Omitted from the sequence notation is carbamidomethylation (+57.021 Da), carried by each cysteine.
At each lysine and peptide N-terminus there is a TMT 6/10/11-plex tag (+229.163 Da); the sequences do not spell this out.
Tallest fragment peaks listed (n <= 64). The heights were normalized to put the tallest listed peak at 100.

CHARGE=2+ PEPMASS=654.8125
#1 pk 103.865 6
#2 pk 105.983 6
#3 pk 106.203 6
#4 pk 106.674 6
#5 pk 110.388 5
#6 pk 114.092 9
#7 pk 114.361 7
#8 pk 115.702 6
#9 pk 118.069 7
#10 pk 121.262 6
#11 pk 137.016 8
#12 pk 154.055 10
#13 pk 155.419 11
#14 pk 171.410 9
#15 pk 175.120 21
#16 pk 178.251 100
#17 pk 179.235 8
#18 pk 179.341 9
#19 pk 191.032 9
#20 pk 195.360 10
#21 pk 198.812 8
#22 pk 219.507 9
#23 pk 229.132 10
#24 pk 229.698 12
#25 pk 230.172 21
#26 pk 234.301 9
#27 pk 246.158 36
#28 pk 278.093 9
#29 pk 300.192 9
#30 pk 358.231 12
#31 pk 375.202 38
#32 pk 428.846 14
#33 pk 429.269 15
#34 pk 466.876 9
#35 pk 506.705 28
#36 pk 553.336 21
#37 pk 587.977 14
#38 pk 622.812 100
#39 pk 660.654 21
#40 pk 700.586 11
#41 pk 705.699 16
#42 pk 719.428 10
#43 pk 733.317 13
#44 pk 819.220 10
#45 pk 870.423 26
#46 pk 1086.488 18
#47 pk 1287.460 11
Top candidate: QAM(ox)GEGDEAR 99%
Modified residues: oxidation on M3 | Formula: C48[13C]4H86N15[15N]O21S | Monoisotopic mass: 1307.5979 Da | Cleavages seen: 6 of 9 | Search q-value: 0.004 | Protein: Zinc finger SWIM domain protein (Dhaf_2005, B8FRC7) | Observed mass: 1307.610 Da
Peaks accounted for:
| m/z | ion |
|---|---|
| 175.12 | y1+ |
| 229.13 | y2-NH3+ |
| 230.17 | intact tag |
| 246.16 | y2+ |
| 358.23 | b1+ |
| 375.20 | y3+ |
| 429.27 | b2+ |
| 622.81 | p-CH4SO++ |
| 733.32 | y7+ |
| 870.42 | b7-CH4SO+ |

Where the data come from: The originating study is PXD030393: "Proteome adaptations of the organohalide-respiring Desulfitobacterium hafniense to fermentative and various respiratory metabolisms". Sample: Desulfitobacterium hafniense DCB-2. Sample details: strain: DCB-2; material: cells; extract: OFF-Gel peptide fraction; fraction: 01. The proteins underwent trypsin digestion. Fragmentation: HCD; instrument: Orbitrap Fusion Lumos.